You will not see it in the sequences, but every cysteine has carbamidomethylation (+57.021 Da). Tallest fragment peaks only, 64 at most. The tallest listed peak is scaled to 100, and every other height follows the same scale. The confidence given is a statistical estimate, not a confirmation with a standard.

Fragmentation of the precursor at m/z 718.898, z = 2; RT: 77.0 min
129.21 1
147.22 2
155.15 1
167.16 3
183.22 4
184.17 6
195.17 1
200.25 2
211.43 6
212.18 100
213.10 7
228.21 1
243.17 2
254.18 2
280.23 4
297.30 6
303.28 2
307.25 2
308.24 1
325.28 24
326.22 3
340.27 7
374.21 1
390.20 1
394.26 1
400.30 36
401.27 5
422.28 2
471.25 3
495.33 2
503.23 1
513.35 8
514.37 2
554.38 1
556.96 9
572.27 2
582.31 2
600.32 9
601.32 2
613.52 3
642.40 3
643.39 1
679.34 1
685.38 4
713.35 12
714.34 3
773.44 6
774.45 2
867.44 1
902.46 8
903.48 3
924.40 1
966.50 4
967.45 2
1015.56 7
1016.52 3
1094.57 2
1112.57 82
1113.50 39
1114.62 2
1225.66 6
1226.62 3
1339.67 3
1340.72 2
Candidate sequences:
- PNIPLEMELPGVK 99%
Intensity explained: 77% | Bond coverage: 9 of 12 | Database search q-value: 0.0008 | Source protein: PDZ and LIM domain protein 3 (PDLIM3, Q53GG5) | Location: 172-184 | Protein's organism: Homo sapiens | Cleavage: one end was not made by the enzyme | Order not fixed by the main ion series: P10-K13
Ions assigned: {"a2": 184.17, "b2": 212.18, "a3": 297.30, "b3": 325.28, "y4": 400.30, "y4 isotope": 401.27, "b4": 422.28, "y5": 513.35, "y5 isotope": 514.37, "y10 2+": 556.96, "y11 2+": 613.52, "y6": 642.40, "y6 isotope": 643.39, "y7": 773.44, "y7 isotope": 774.45, "y8": 902.46, "y8 isotope": 903.48, "y9": 1015.56, "y9 isotope": 1016.52, "y10": 1112.57, "y10 isotope": 1113.50, "y11": 1225.66, "y11 isotope": 1226.62, "y12": 1339.67, "y12 isotope": 1340.72}

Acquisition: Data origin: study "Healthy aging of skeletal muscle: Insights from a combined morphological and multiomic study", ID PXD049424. Organism(s): Homo sapiens. Recorded for this sample: material: skeletal muscle biopsy; clinical group: healthy (no neuromuscular disorder); extract: whole tissue protein lysate, tryptic digest. Proteins were cut into peptides with trypsin. Acquisition details: instrument Orbitrap Fusion Lumos, fragmentation HCD. The fragment scans are low resolution (about ±0.5 m/z).